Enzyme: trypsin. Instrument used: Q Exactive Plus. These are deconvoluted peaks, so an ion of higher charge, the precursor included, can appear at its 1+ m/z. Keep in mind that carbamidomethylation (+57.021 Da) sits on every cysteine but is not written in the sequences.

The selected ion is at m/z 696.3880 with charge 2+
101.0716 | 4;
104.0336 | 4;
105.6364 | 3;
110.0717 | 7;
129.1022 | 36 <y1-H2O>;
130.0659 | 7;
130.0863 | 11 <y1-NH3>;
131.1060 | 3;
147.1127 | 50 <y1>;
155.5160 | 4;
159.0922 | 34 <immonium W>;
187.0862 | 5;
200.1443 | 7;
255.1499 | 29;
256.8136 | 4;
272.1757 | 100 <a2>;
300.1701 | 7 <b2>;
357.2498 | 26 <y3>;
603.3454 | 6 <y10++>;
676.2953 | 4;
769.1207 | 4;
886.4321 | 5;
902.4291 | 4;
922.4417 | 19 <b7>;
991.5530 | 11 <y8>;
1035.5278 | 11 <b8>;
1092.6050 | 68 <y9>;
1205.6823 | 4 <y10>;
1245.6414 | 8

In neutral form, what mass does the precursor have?
1390.761 Da, where the mass equals 2 times (m/z − 1.00728).

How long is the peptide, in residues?
11 residues.

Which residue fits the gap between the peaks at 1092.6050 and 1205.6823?
It works out to 113.0773, which fits leucine or isoleucine (L/I) (residue mass 113.0841).

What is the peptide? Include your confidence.
WITSYRDLPLK
Match confidence: 0.99

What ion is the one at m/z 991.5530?
m/z 991.5530 is assigned as y8, that is, the last 8 residues (SYRDLPLK), charge 1+.

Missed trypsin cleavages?
Count: 1. Location: after R6.

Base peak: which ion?
m/z 272.1757 corresponds to a2, i.e. the first 2 residues (WI), charge 1+, minus CO.

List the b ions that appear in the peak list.
b2, b7 and b8.